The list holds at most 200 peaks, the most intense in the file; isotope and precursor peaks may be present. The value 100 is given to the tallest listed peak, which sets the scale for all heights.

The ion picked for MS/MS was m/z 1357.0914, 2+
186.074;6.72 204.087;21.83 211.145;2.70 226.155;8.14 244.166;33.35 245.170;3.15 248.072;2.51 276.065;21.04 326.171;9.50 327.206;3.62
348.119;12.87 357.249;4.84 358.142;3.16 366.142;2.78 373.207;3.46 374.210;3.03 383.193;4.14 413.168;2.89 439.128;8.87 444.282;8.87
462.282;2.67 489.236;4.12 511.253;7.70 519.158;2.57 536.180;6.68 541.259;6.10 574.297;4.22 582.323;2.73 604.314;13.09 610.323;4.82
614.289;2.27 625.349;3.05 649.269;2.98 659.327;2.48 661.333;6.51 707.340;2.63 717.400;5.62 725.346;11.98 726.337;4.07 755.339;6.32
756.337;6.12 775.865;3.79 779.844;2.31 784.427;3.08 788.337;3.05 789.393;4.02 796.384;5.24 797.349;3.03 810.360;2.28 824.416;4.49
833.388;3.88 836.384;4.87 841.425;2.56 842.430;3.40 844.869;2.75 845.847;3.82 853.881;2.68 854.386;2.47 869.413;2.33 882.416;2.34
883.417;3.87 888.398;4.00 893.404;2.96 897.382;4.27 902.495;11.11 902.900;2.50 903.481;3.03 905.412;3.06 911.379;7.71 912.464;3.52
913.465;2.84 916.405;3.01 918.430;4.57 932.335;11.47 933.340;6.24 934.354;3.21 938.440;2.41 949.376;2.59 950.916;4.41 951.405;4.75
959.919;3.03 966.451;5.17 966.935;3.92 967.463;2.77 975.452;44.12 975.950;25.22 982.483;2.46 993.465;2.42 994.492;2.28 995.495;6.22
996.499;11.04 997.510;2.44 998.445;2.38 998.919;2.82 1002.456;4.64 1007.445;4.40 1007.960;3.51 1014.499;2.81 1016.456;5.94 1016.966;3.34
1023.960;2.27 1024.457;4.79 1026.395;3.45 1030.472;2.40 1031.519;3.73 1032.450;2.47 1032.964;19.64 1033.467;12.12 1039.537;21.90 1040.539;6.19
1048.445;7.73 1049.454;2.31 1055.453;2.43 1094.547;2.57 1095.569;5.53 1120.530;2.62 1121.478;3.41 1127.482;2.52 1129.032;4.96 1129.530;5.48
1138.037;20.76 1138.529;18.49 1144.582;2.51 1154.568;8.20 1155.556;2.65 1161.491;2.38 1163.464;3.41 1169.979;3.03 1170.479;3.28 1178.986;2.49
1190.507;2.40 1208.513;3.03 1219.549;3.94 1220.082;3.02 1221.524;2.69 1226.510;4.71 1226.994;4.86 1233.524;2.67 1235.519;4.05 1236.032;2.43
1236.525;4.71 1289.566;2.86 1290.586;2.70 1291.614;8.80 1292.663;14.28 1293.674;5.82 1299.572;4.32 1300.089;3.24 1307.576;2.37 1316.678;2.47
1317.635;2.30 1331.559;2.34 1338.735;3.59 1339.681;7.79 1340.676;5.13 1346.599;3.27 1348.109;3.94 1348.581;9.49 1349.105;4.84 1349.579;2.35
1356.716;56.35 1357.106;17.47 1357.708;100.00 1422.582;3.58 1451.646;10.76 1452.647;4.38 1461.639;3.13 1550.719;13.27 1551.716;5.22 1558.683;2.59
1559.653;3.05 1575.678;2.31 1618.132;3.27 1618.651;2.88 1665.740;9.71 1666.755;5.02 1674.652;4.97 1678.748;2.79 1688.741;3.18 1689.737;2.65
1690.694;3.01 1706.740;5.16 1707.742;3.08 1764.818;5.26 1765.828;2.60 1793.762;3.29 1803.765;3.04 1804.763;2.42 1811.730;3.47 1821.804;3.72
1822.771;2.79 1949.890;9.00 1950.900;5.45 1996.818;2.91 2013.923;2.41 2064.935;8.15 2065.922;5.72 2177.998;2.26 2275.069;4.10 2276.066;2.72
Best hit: DC(cam)YPLDGQVDVC(cam)HDHGQIC(cam)SLPK (confidence 99%)
Modifications: carbamidomethylation on C2, carbamidomethylation on C12 and carbamidomethylation on C19
Elemental formula: C113H173N33O39S3
Calculated monoisotopic mass: 2712.1731 Da
Measured neutral mass: 2712.168 Da
Assigned peaks:
| m/z | ion |
|---|---|
| 211.145 | PL internal |
| 226.155 | y2-H2O |
| 244.166 | y2 |
| 245.170 | y2+i |
| 248.072 | a2 |
| 276.065 | b2 |
| 326.171 | PLD internal |
| 357.249 | y3 |
| 374.210 | YPL internal |
| 383.193 | PLDG internal |
| 439.128 | b3 |
| 444.282 | y4 |
| 489.236 | YPLD internal |
| 511.253 | PLDGQ internal |
| 536.180 | b4 |
| 604.314 | y5 |
| 610.323 | PLDGQV internal |
| 649.269 | b5 |
| 717.400 | y6 |
| 726.337 | y12(2+) |
| 775.865 | y13(2+) |
| 833.388 | y14(2+) |
| 902.495 | y8 |
| 932.335 | b8-NH3 |
| 933.340 | b8-NH3+i |
| 938.440 | y16-NH3(2+) |
| 949.376 | b8 |
| 966.451 | y17-H2O(2+) |
| 966.935 | y17-NH3(2+) |
| 975.452 | y17(2+) |
| 975.950 | y17(2+)+i |
| 998.919 | b17(2+) |
| 1023.960 | y18-H2O(2+) |
| 1024.457 | y18-NH3(2+) |
| 1032.964 | y18(2+) |
| 1033.467 | y18(2+)+i |
| 1039.537 | y9 |
| 1040.539 | y9+i |
| 1048.445 | b9 |
| 1049.454 | b9+i |
| 1055.453 | b18(2+) |
| 1129.032 | y20-H2O(2+) |
| 1129.530 | y20-H2O(2+)+i |
| 1138.037 | y20(2+) |
| 1138.529 | y20(2+)+i |
| 1154.568 | y10 |
| 1163.464 | b10 |
| 1169.979 | b20-H2O(2+) |
| 1170.479 | b20-H2O(2+)+i |
| 1178.986 | b20(2+) |
| 1219.549 | y21(2+) |
| 1226.510 | b21-H2O(2+) |
| 1226.994 | b21-NH3(2+) |
| 1235.519 | b21(2+) |
| 1290.586 | y22-H2O(2+) |
| 1291.614 | y11 |
| 1299.572 | y22(2+) |
| 1348.109 | precursor-H2O(2+) |
| 1348.581 | precursor-NH3(2+) |
| 1422.582 | b12 |
| 1451.646 | y12 |
| 1452.647 | y12+i |
| 1550.719 | y13 |
| 1551.716 | y13+i |
| 1559.653 | b13 |
| 1665.740 | y14 |
| 1666.755 | y14+i |
| 1674.652 | b14 |
| 1764.818 | y15 |
| 1765.828 | y15+i |
| 1811.730 | b15 |
| 1949.890 | y17 |
| 1950.900 | y17+i |
| 1996.818 | b17 |
| 2064.935 | y18 |
| 2065.922 | y18+i |
| 2177.998 | y19 |
| 2275.069 | y20 |
| 2276.066 | y20+i |

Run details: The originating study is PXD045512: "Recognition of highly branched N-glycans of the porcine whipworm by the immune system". This sample is of Trichuris suis origin. Proteins were proteolysed with trypsin. Acquisition was done on Q Exactive.